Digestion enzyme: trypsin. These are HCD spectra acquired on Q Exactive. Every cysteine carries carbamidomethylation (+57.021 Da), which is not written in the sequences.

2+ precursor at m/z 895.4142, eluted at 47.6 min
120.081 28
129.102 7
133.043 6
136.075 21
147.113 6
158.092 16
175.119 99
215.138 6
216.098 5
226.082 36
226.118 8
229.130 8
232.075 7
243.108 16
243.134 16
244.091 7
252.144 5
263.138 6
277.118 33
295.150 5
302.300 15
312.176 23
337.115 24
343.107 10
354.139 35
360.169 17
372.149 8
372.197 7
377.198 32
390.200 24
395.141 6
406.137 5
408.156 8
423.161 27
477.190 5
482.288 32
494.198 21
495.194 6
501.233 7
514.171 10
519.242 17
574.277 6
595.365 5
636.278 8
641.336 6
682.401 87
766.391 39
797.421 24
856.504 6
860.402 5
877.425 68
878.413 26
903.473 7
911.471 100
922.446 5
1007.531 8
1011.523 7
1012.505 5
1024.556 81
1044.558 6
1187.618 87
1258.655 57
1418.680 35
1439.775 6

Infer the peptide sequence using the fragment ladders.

The precursor ion at m/z 895.4142 carries charge 2+, so its neutral mass is 1788.814 Da.

y series (read from the C-terminus; start 19.018, water plus a proton):
y1 175.119: +156.101 = R
y2 312.176: +137.057 = H
y4 482.288: +170.112 = a gap that fits A + V, or G + L/I (order open)
y5 595.365: +113.077 = L/I
y6 682.401: +87.036 = S
y7 797.421: +115.020 = D
y8 911.471: +114.050 = N
y9 1024.556: +113.085 = L/I
y10 1187.618: +163.062 = Y
y11 1258.655: +71.037 = A
y12 1418.680: +160.025 = C(+57.02)
Remaining mass between the last y ion and MH+: 371.14 = a stretch that the mass alone does not identify

b-ion ladder, read starting at the N-terminus, from a single proton (1.007):
b2 244.091: +243.084 = a gap that fits D + Q, or E + N, or G + W (order open)
b3 372.149: +128.058 = Q

Putting the steps together: {243.084}QCAYLNDSL{170.112}HR. This is not a full sequence. Each L may be isoleucine.

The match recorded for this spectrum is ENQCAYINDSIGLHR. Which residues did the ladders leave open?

243.084 Da is EN, whose residues add up to 243.086.
170.112 Da is GL, whose residues add up to 170.106.
Peptide mass: 1788.821 Da (calculated).

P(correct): 0.99
Fragment ions:
133.043,immonium C(cam)
136.075,immonium Y
158.092,y1-17
175.119,y1
216.098,a2
226.082,b2-18
232.075,int CA
243.108,int NQ
244.091,b2
295.150,y2-17
312.176,y2
354.139,b3-18
372.149,b3
395.141,int CAY
482.288,y4
514.171,b4-18
595.365,y5
682.401,y6
797.421,y7
911.471,y8
1007.531,y9-17
1024.556,y9
1187.618,y10
1258.655,y11
1418.680,y12